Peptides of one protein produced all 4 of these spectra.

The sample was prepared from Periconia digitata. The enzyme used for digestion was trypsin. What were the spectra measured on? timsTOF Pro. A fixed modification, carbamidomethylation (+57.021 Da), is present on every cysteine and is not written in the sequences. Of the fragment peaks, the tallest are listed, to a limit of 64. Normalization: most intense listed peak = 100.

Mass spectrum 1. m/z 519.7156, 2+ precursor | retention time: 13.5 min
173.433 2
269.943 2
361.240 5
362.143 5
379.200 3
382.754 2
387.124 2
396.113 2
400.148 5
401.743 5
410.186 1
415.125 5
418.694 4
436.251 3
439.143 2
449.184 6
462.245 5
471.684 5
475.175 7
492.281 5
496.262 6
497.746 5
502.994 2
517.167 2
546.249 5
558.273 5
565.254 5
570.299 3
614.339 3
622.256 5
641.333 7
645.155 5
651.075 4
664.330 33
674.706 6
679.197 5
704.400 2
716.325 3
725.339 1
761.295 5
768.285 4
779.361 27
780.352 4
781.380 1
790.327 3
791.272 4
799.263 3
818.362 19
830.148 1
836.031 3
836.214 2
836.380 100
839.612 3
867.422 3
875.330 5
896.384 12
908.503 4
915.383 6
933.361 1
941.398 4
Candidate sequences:
- DSGDGDMLTK (0.99)
Fragment ions:
- 361.240: y3
- 492.281: y4
- 664.330: y6
- 779.361: y7
- 836.380: y8
- 418.694: y8++
- 791.272: b8
- 818.362: y8-H2O
- 410.186: y8-NH3++

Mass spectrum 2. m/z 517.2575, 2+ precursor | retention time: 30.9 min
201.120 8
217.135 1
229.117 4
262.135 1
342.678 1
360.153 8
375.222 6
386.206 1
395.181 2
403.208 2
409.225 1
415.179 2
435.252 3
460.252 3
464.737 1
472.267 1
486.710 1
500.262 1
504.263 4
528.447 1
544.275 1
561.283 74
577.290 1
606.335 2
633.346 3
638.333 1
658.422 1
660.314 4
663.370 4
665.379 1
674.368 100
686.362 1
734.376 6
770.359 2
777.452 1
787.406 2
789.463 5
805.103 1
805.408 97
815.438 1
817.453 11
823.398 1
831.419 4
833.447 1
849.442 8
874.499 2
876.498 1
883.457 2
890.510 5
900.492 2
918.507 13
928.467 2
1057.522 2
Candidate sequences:
- DLMIGELDK (0.99)
Fragment ions:
- 262.135: y2
- 375.222: y3
- 504.263: y4
- 561.283: y5
- 674.368: y6
- 805.408: y7
- 403.208: y7++
- 229.117: b2
- 360.153: b3
- 201.120: a2
- 415.179: internal GELD

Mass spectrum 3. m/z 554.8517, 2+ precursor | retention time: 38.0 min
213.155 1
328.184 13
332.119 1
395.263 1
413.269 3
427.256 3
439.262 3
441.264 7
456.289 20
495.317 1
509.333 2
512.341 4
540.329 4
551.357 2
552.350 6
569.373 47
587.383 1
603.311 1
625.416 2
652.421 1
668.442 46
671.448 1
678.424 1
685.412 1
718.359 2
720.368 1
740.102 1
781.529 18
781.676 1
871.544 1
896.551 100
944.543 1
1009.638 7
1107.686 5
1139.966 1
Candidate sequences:
- VLDLVLPALR (0.99)
Fragment ions:
- 456.289: y4
- 569.373: y5
- 668.442: y6
- 781.529: y7
- 896.551: y8
- 1009.638: y9
- 213.155: b2
- 328.184: b3
- 441.264: b4
- 540.329: b5
- 439.262: y4-NH3
- 552.350: y5-NH3
- 512.341: a5
- 395.263: internal LPAL

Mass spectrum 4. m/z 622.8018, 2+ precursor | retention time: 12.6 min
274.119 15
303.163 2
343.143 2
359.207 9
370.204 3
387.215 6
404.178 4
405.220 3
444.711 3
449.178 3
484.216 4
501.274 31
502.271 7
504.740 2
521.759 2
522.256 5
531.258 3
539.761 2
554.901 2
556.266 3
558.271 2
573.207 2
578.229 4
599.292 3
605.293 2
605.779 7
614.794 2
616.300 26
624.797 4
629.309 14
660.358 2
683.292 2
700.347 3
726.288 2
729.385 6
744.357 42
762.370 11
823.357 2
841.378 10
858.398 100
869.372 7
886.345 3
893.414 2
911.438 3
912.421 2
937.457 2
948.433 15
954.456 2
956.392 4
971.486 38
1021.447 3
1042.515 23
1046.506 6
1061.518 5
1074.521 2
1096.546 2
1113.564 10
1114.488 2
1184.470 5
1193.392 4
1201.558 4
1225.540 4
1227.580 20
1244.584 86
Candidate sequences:
- MAAINQDPTQR (0.99)
Fragment ions:
- 501.274: y4
- 616.300: y5
- 744.357: y6
- 858.398: y7
- 971.486: y8
- 1042.515: y9
- 521.759: y9++
- 1113.564: y10
- 274.119: b3
- 629.309: b6
- 841.378: b8
- 954.456: y8-NH3
- 484.216: b5-NH3
- 823.357: b8-H2O
- 370.204: internal AAIN

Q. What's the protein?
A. TOG domain-containing protein (PDIGIT_LOCUS11610, A0A9W4XXU1).

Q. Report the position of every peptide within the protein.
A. DSGDGDMLTK (234-243), DLMIGELDK (403-411), VLDLVLPALR (412-421), MAAINQDPTQR (875-885).

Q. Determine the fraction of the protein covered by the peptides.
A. 4% of the sequence (40 out of 1095 residues).